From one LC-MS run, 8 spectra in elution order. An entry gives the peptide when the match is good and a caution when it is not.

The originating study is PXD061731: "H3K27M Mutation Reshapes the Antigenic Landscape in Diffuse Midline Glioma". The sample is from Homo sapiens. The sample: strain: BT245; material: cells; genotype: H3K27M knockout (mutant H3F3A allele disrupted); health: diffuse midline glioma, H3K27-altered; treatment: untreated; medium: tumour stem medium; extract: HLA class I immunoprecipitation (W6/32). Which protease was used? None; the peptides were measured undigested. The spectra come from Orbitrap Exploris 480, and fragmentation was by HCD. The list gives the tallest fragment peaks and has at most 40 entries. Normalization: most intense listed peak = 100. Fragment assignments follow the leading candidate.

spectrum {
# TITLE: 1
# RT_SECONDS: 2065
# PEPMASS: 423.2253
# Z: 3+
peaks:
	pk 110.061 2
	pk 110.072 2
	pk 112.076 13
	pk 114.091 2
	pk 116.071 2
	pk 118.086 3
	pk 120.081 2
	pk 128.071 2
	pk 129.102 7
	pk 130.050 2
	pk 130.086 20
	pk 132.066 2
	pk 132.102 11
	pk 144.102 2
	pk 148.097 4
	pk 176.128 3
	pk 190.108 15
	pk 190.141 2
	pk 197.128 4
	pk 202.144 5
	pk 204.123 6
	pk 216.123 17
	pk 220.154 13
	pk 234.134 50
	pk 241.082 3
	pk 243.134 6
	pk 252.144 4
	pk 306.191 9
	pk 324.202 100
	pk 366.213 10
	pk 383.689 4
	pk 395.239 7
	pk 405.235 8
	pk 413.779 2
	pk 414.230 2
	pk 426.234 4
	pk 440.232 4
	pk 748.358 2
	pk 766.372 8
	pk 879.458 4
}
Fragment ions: [(132.102, "y1"), (766.372, "b6"), (383.689, "b6^2"), (879.458, "b7"), (440.232, "b7^2"), (114.091, "y1-18"), (243.134, "y2-18"), (748.358, "b6-18"), (110.072, "imm H")]
Top hit: KLHEEEIQEL - 80%

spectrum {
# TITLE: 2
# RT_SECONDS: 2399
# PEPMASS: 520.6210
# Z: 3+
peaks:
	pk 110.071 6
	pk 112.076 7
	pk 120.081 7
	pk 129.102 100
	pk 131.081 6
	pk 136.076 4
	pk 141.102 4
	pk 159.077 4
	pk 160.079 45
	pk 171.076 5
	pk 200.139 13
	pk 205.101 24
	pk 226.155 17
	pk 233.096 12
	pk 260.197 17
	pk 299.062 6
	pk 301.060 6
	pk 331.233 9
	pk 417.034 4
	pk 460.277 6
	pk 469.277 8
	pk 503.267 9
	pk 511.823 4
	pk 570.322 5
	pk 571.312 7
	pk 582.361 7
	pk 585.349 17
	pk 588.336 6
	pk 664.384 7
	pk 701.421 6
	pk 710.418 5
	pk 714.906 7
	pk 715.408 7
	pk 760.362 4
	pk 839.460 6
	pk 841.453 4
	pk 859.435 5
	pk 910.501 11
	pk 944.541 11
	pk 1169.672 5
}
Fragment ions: none
Top hit: no peptide assigned

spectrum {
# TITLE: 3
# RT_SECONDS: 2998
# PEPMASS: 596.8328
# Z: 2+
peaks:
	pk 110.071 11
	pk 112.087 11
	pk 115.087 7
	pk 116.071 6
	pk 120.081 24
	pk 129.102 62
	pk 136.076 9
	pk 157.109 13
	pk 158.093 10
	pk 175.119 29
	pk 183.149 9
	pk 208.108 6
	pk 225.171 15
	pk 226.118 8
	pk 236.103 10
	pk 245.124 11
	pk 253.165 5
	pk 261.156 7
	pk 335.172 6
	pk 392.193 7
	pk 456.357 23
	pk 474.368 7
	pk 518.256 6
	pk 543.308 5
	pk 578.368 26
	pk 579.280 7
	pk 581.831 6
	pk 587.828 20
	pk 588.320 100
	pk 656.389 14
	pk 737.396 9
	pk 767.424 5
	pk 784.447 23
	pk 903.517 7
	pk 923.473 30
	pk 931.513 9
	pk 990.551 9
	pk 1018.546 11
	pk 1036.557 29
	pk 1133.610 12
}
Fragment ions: [(175.119, "y1"), (923.473, "y8"), (1036.557, "y9"), (1018.546, "b9"), (157.109, "y1-18"), (158.093, "y1-17"), (253.165, "b2-17"), (990.551, "a9"), (587.828, "prec-18^2"), (588.320, "prec-17^2"), (110.071, "imm H"), (112.087, "imm R-17")]
Top hit: RIDASQLPHR - 95%
Calculated mass: 1191.6473 Da
Mass error: +3.2 ppm

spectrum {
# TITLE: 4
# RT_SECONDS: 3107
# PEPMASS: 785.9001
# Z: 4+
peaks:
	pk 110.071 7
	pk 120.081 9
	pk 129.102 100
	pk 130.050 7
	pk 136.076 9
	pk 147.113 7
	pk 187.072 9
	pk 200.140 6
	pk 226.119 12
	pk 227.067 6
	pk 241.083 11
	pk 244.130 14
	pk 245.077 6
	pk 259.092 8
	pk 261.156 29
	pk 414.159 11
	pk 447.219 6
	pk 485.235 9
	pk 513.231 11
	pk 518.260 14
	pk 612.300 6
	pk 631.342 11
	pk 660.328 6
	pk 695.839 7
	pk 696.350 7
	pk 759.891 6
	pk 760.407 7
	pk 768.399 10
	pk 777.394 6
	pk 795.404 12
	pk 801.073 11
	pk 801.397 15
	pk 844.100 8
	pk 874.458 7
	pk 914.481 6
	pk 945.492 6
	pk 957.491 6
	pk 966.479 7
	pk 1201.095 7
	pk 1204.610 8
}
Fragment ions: none
Top hit: none found

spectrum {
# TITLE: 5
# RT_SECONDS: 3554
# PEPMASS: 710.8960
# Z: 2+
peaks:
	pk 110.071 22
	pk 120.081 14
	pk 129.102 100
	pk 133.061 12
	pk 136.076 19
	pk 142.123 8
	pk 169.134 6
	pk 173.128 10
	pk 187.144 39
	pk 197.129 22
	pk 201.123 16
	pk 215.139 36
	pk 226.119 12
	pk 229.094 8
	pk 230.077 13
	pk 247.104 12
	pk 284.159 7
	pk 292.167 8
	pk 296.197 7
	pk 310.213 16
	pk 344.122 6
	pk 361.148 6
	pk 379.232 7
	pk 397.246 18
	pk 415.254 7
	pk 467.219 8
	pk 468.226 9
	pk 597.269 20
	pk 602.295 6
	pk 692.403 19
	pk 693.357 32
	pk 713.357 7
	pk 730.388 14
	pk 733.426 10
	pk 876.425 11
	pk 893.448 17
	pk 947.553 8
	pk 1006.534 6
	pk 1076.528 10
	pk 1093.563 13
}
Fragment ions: [(133.061, "y1"), (247.104, "y2"), (361.148, "y3"), (602.295, "y5"), (730.388, "y6"), (893.448, "y7"), (1006.534, "y8"), (1093.563, "y9"), (215.139, "b2"), (415.254, "b4"), (947.553, "b8"), (229.094, "y2-18"), (230.077, "y2-17"), (344.122, "y3-17"), (713.357, "y6-17"), (876.425, "y7-17"), (1076.528, "y9-17"), (197.129, "b2-18"), (310.213, "b3-18"), (397.246, "b4-18"), (187.144, "a2"), (173.128, "internal LS-28"), (201.123, "internal LS"), (292.167, "internal YK"), (136.076, "imm Y")]
Top hit: LTLSLYKQLNNN - 99%
Calculated mass: 1419.7722 Da
Mass error: +3.7 ppm

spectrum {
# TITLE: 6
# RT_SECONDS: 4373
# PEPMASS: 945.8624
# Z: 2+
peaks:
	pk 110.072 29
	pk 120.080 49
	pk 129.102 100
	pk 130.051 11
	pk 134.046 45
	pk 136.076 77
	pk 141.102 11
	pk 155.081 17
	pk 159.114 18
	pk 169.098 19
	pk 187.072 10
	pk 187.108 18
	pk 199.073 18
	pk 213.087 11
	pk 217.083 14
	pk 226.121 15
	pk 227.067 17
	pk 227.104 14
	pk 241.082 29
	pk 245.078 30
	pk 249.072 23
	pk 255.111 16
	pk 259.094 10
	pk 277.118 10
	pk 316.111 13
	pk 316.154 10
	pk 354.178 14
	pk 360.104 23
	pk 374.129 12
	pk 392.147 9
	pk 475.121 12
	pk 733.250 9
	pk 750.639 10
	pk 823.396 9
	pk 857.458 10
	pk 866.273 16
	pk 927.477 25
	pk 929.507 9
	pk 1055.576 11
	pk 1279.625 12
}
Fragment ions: [(134.046, "y1"), (249.072, "y2"), (245.078, "b2"), (392.147, "b3"), (866.273, "b7"), (360.104, "y3-18"), (227.067, "b2-18"), (217.083, "a2"), (316.154, "internal SVE"), (120.080, "imm F"), (136.076, "imm Y")]
Top hit: EDFEDDDLYGQSVEDD - 85%
Calculated mass: 1889.6963 Da
Mass error: +7.4 ppm

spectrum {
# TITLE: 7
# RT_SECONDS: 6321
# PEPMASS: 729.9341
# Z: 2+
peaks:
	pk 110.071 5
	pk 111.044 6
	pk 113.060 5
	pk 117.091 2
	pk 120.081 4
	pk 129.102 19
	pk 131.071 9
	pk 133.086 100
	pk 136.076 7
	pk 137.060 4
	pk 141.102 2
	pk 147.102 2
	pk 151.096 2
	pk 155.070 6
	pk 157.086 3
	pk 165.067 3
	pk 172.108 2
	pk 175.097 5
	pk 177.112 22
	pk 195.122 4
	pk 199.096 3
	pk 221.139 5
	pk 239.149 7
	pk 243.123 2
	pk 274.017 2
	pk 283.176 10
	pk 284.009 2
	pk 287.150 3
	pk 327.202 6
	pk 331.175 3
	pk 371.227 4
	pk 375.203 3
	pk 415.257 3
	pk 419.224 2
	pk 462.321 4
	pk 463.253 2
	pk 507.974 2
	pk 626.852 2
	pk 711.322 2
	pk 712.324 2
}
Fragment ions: none
Top hit: unknown

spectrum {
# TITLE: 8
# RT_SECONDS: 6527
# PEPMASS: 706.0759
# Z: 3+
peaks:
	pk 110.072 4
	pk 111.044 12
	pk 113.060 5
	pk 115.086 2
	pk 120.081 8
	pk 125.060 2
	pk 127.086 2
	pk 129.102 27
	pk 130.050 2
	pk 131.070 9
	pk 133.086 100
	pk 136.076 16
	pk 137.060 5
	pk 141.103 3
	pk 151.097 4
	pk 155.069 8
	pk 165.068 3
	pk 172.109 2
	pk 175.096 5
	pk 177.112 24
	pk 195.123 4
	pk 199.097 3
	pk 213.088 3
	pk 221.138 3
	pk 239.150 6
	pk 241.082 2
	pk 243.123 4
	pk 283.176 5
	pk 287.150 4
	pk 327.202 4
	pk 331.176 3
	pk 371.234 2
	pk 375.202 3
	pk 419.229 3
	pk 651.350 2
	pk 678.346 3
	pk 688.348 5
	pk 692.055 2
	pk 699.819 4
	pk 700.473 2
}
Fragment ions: none
Top hit: not identified